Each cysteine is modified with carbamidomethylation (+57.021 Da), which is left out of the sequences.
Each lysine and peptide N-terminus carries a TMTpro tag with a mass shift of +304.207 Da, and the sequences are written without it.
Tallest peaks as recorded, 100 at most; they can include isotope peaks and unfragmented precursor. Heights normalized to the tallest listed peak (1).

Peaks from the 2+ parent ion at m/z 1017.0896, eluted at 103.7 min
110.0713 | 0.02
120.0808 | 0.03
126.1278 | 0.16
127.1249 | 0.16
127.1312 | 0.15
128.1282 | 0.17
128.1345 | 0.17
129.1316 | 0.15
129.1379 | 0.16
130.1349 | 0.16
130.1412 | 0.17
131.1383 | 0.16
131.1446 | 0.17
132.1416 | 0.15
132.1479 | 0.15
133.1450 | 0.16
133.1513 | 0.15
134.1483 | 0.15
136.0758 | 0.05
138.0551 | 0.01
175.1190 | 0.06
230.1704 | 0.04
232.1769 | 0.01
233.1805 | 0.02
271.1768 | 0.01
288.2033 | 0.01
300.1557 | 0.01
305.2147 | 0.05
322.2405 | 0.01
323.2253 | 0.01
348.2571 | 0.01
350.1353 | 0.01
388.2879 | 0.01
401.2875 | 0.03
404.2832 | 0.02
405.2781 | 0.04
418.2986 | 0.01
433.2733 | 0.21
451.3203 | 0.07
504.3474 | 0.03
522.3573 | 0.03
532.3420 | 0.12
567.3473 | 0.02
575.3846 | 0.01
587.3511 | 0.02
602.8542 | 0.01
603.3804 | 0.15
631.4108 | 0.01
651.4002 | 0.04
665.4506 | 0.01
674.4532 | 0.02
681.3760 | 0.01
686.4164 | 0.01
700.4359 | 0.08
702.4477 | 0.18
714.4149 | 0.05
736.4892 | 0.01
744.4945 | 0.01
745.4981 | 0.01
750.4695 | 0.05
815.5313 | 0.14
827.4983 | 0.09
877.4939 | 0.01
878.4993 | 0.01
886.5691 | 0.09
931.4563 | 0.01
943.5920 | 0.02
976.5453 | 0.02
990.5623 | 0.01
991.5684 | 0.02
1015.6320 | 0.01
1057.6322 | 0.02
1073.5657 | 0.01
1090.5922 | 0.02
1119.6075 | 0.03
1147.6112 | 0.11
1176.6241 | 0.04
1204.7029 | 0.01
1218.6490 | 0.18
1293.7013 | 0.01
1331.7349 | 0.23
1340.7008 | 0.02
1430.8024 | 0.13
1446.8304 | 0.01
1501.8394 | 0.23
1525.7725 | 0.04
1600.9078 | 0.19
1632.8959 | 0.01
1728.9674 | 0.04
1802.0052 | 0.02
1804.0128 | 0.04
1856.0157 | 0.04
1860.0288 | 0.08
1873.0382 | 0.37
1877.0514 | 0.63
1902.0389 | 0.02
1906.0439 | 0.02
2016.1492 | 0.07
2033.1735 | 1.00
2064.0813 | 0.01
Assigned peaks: 175.1190: y1+ +R, 288.2033: y2+ +I, 401.2875: y3+ +L, 587.3511: y5+ +GE, 700.4359: y6+ +L, 976.5453: y8+ +FE, 1090.5922: y9+ +N, 1147.6112: y10+ +G, 1218.6490: y11+ +A, 1331.7349: y12+ +I, 1430.8024: y13+ +V, 1501.8394: y14+ +A, 1600.9078: y15+ +V, 433.2733: b1+ +Q, 532.3420: b2+ +V, 603.3804: b3+ +A, 702.4477: b4+ +V, 815.5313: b5+ +I, 886.5691: b6+ +A, 943.5920: b7+ +G, 1057.6322: b8+ +N, 1204.7029: b9+ +F, 1446.8304: b11+ +EL, 1632.8959: b13+ +GE, 271.1768: y2-NH3+, 1073.5657: y9-NH3+, 405.2781: a1+, 504.3474: a2+, 575.3846: a3+, 674.4532: a4+, 2033.1735: precursor+, 300.1557: internal ELG, 120.0808: imm. F, 305.2147: intact tag, 126.1278: tag reporter, 127.1249: tag reporter, 127.1312: tag reporter, 128.1282: tag reporter, 128.1345: tag reporter, 129.1316: tag reporter, 129.1379: tag reporter, 130.1349: tag reporter, 130.1412: tag reporter, 131.1383: tag reporter, 131.1446: tag reporter, 132.1416: tag reporter, 132.1479: tag reporter, 133.1450: tag reporter, 133.1513: tag reporter, 134.1483: tag reporter
Best candidate: QVAVIAGNFELGELIR
Probability correct: 0.99
Chemical formula: C86[13C]7H154N22[15N]2O26; Calculated monoisotopic mass: 2032.1642 Da; Precursor mass error: +0.2 ppm; Share of listed intensity explained: 73%; Bond coverage: 14 of 15; From protein: SH3 and multiple ankyrin repeat domains protein 1 (Shank1, Q9WV48); Species: Rattus norvegicus; Neutral mass: 2032.165 Da; Termini: one end was not made by the enzyme; Order taken from the database: G12-E13

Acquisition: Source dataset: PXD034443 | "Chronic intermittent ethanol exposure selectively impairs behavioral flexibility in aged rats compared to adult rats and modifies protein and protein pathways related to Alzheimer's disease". The analysed material came from Rattus norvegicus. Sample details: material: hippocampus; time: young adult (8 weeks old at start); tmt mix: ethanol gavage and water gavage rats; fraction: 7. The digesting enzyme was trypsin. Mass spectrometer used: Q Exactive HF.